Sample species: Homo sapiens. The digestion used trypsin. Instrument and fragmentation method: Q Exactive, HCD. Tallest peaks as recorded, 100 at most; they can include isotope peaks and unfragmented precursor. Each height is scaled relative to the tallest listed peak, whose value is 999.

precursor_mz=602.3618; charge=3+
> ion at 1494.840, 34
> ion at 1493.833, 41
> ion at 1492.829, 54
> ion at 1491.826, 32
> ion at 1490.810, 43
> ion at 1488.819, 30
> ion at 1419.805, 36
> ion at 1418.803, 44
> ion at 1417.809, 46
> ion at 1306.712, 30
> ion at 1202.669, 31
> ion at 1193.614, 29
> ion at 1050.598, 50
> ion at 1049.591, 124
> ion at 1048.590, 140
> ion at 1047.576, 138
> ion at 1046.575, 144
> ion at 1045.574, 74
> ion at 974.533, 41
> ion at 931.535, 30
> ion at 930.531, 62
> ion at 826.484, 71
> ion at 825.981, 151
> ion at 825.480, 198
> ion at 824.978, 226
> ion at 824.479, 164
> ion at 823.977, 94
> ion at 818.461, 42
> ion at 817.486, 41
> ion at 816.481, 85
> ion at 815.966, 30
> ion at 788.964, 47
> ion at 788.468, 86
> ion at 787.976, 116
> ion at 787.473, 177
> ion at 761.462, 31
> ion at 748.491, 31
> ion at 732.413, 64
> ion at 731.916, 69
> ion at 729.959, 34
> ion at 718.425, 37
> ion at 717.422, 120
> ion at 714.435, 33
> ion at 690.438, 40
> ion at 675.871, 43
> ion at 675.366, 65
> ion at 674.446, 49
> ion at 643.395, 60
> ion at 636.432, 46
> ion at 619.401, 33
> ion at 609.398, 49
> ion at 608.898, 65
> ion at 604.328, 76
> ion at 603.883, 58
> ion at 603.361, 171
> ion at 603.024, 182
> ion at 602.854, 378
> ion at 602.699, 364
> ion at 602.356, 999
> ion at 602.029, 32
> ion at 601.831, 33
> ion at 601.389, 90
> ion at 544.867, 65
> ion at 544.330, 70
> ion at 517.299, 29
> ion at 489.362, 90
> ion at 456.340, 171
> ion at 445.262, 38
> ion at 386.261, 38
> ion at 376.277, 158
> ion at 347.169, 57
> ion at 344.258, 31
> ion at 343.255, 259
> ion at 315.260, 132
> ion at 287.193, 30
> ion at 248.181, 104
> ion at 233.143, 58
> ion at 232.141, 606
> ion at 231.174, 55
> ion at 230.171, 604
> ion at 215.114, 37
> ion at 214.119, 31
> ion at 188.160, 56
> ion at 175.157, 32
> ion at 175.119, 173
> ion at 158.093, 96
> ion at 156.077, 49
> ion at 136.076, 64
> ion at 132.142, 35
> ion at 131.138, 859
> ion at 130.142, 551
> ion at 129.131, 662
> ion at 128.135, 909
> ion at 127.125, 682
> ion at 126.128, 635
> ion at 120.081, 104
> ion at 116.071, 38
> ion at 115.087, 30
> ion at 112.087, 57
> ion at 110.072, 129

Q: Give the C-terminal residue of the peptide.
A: Residue: arginine (R).

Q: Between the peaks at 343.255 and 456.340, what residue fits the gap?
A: Between the peaks lies a gap of 113.085, matching leucine or isoleucine (L/I), for which the residue mass is 113.084.

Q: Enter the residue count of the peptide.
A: Its length is 12 residues.

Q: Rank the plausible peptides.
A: [TMT6plex]-LIFAGK[TMT6plex]QLEDGR (very strong)

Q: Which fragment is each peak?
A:
  128.135 reporter ion
  131.138 reporter ion
  127.125 reporter ion
  129.131 reporter ion
  126.128 reporter ion
  232.141 y2
  230.171 tag ion
  130.142 reporter ion
  343.255 b1
  787.473 b10 2+
  175.119 y1
  456.340 b2
  315.260 a1
  787.976 b10 2+ M+1
  120.081 immonium F
  158.093 y1-NH3
  731.916 y11 2+
  608.898 b7 2+
  544.867 b6 2+
  675.366 y10 2+
  732.413 y11 2+ M+1
  233.143 y2 M+1
  347.169 y3
  112.087 immonium R-NH3
  231.174 tag ion M+1
  609.398 b7 2+ M+1
  674.446 b4
  675.871 y10 2+ M+1
  215.114 y2-NH3
  132.142 reporter ion M+1
  729.959 b9 2+
  1202.669 y9
  344.258 b1 M+1

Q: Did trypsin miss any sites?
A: 1 skipped, after K6.

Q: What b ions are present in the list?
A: b1, b2, b4, b6, b7, b9 and b10.

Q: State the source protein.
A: Ubiquitin-ribosomal protein eL40 fusion protein (UBA52, P62987), residues 43 to 54 (other genes whose proteins hold it: 3).